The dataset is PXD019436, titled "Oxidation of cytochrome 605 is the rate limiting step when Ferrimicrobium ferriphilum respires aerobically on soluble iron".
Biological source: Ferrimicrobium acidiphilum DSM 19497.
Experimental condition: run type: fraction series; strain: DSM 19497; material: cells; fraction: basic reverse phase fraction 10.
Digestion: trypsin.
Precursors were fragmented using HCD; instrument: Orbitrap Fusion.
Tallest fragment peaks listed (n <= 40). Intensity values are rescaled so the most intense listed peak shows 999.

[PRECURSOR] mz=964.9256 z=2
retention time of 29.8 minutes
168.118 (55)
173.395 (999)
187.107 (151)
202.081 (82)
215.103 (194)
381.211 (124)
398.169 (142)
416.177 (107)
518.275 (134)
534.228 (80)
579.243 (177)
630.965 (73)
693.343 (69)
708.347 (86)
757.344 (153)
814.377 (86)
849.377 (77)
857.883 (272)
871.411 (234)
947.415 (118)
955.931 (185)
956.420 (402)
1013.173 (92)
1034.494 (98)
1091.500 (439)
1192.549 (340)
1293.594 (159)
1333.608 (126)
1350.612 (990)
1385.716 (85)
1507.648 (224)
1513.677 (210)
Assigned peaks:
381.211: y3 +YAK
518.275: y4 +H
708.347: y5 +W[Trp->Kynurenin]
871.411: y6 +Y
1091.500: y8 +GY
1192.549: y9 +T
1293.594: y10 +T
1350.612: y11 +G
1513.677: y12 +Y
757.344: y12^2
814.377: y13^2 +N
857.883: y14^2 +S
215.103: b2 +DV
416.177: b4 +SN
579.243: b5 +Y
1333.608: y11-17
849.377: y14-17^2
398.169: b4-18
187.107: a2
955.931: prec-18^2
956.420: prec-17^2
202.081: int. SN
Top hit: DVSNYGTTGYYW[Trp->Kynurenin]HYAK
Est. probability: 90%
Next best: n/a
Molecular formula: C89H117N21O28; Calculated mass: 1927.8377 Da; Error: -0.5 ppm; Share of listed intensity explained: 72%; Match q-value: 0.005; Protein match: Heme-binding protein A (hbpA, A0A0D8FTQ9); Taxon: Ferrimicrobium acidiphilum; Observed mass: 1927.837 Da